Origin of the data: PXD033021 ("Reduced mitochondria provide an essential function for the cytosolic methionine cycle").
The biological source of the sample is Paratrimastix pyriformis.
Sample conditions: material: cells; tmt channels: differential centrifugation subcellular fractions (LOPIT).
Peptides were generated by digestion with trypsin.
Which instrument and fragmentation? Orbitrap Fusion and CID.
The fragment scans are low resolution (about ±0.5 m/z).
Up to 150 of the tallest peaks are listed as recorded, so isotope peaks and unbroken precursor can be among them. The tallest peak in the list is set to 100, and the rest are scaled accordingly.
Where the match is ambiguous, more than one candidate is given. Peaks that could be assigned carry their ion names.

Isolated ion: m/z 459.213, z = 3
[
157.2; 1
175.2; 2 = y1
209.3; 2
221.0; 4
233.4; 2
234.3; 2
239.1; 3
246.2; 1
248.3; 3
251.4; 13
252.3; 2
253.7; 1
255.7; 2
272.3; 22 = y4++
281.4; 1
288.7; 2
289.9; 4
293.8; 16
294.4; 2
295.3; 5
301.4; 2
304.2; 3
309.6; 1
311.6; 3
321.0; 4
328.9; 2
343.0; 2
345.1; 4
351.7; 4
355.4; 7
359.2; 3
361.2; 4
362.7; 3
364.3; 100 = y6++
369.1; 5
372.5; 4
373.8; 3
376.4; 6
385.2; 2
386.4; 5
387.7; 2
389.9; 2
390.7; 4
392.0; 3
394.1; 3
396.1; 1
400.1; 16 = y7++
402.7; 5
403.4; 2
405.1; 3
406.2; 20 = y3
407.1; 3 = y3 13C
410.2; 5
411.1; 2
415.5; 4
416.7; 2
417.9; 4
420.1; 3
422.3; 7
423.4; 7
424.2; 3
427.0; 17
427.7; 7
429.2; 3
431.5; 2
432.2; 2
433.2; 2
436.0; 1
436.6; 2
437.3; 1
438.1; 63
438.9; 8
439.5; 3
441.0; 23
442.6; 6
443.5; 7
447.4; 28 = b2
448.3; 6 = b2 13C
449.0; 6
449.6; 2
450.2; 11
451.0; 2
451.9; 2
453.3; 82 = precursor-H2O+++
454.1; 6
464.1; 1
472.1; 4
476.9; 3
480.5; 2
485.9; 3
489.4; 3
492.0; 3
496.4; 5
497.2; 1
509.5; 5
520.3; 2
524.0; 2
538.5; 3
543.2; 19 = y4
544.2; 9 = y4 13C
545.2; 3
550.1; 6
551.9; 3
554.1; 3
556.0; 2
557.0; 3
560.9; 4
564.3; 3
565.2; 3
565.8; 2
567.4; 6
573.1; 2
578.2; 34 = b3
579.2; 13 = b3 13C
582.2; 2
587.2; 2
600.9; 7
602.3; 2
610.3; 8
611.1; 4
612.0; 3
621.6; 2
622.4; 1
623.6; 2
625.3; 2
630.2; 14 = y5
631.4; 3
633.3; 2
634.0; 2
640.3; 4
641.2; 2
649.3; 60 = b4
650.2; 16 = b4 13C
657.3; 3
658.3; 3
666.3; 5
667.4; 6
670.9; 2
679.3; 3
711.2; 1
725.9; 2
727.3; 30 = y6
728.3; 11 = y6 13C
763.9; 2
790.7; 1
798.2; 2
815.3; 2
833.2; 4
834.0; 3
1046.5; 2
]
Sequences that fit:
#1 (+229.16)-C(+57.02)GMAPSHC(+57.02)AR | 99%
PTMs: a TMT 6/10/11-plex tag on the N-terminus, carbamidomethylation on C1 and carbamidomethylation on C8
Chemical formula: C51[13C]4H91N18[15N]O16S3
Intensity explained: 47%
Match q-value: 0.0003
Source protein: AAA ATPase midasin (PAPYR_4090, A0ABQ8UKG5)
Position in protein: 1266-1275
Protein's organism: Paratrimastix pyriformis